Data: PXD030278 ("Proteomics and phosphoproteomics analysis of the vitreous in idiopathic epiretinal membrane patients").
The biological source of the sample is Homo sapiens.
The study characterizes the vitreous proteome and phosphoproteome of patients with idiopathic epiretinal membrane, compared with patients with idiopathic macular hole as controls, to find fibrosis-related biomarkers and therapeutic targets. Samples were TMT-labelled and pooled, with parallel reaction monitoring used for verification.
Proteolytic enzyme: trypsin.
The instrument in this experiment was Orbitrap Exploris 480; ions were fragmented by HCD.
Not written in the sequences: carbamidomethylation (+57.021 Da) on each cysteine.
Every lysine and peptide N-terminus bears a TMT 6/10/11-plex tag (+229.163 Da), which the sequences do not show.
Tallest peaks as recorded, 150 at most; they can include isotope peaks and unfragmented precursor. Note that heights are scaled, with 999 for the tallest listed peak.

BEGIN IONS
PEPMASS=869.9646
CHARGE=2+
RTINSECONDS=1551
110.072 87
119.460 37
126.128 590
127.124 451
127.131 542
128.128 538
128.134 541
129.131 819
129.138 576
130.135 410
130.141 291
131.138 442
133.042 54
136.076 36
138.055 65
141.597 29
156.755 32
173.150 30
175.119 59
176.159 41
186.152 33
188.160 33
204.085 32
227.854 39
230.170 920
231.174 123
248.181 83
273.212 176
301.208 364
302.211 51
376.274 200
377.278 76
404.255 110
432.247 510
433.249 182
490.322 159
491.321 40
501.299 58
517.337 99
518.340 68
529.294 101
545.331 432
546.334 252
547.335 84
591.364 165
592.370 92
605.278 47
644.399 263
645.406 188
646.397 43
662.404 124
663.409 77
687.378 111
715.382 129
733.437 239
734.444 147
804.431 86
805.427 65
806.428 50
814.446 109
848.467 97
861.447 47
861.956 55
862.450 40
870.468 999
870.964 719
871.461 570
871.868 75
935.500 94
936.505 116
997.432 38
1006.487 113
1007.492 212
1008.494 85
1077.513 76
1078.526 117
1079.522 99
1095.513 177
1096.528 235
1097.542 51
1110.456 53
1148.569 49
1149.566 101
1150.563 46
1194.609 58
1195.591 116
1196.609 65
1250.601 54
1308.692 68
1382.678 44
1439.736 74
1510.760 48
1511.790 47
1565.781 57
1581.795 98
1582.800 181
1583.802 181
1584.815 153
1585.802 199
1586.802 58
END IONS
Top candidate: AMLVCSDAATNK
Chance of being right: 0.99
Alternative assignments: none
Elemental formula: C67[13C]8H129N17[15N]2O23S2
Calculated monoisotopic mass: 1737.9159 Da
Explained intensity: 64%
Protein match: Semaphorin-7A (SEMA7A, O75326)
Protein's organism: Homo sapiens
Order not fixed by the main ion series: none
Interpreted peaks:
- 126.128: reporter ion
- 127.124: reporter ion
- 127.131: reporter ion
- 128.128: reporter ion
- 128.134: reporter ion
- 129.131: reporter ion
- 129.138: reporter ion
- 130.135: reporter ion
- 130.141: reporter ion
- 131.138: reporter ion
- 133.042: imm(C(cam))
- 230.170: tag ion
- 231.174: tag ion 13C
- 273.212: a1
- 301.208: b1
- 302.211: b1 13C
- 376.274: y1
- 377.278: y1 13C
- 404.255: a2
- 432.247: b2
- 433.249: b2 13C
- 490.322: y2
- 491.321: y2 13C
- 517.337: a3
- 518.340: a3 13C
- 545.331: b3
- 546.334: b3 13C
- 547.335: b3 13C2
- 591.364: y3
- 592.370: y3 13C
- 644.399: b4
- 645.406: b4 13C
- 662.404: y4
- 663.409: y4 13C
- 733.437: y5
- 734.444: y5 13C
- 804.431: b5
- 805.427: b5 13C
- 806.428: b5 13C2
- 848.467: y6
- 861.447: precursor-NH3++
- 861.956: precursor-NH3++ 13C
- 862.450: precursor-NH3++ 13C2
- 935.500: y7
- 1006.487: b7
- 1077.513: b8
- 1148.569: b9
- 1194.609: y9